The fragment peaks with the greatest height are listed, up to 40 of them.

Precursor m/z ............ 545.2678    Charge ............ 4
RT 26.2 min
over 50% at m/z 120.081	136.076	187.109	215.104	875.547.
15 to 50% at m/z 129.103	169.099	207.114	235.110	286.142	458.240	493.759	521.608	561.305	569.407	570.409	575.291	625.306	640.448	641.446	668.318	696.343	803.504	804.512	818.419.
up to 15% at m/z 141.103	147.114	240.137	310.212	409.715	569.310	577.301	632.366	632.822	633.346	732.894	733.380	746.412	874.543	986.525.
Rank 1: AKRFEADPAYADFATMM[+15.9949]VK, probability 60%; else AKRFEADPAYADFATM[+15.9949]MVK, probability 30%
The peaks do not settle the modification site.
Protein: Formate--tetrahydrofolate ligase (fhs, A0A8S0VVP6)
Species: Acididesulfobacillus acetoxydans
Observed mass: 2177.042 Da
Peak identities, taking the likeliest candidate:
* 147.114 = y1
* 625.306 = y5
* 696.343 = y6
* 818.419 = b7
* 409.715 = b7++
* 458.240 = b8++
* 986.525 = b9
* 493.759 = b9++
* 575.291 = b10++
* 668.318 = b12++
* 129.103 = y1-H2O
* 561.305 = y5-CH4SO
* 120.081 = immonium F
* 136.076 = immonium Y
Further peaks fit a co-eluting peptide: DVAYAPVILK/2 at m/z 544.83, with b2 215.104, b3 286.142, y5 569.407, y7 803.504, y8 874.543

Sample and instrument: The sample analysed here came from Acididesulfobacillus acetoxydans. Sample conditions: strain: DSM 29876; material: cells; medium: anoxic basal medium with glycerol and yeast extract; time: mid-exponential phase; treatment: sulfate as electron acceptor (20 mM sulfate). Proteolytic enzyme: trypsin. Acquisition: HCD on Orbitrap Exploris 480.